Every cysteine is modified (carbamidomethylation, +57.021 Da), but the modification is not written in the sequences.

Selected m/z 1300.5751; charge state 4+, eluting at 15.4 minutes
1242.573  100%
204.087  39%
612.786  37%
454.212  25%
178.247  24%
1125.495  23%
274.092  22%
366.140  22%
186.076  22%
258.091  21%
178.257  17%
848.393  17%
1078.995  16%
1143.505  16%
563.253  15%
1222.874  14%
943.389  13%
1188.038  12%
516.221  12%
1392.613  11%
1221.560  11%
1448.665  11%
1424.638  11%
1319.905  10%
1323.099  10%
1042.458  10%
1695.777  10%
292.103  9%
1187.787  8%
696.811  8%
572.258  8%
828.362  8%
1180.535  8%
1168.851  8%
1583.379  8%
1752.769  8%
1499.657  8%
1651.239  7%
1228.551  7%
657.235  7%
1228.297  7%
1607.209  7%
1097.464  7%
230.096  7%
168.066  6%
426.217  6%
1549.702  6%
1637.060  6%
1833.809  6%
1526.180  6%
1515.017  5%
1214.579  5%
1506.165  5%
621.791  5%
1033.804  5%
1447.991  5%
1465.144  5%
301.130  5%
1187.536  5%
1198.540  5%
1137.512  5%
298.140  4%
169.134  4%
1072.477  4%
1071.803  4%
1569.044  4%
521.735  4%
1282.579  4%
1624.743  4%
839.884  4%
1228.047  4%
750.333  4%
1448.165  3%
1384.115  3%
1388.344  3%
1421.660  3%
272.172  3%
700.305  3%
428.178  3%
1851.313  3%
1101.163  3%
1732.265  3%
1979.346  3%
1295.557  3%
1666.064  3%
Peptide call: no confident match
Neutral mass: 5198.271 Da

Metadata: Material from Homo sapiens was analysed. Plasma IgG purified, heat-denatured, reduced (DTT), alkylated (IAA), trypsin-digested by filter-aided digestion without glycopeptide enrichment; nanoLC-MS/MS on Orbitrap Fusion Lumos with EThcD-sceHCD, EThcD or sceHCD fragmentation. The proteins had been digested by trypsin. Setup: Orbitrap Fusion Lumos, HCD.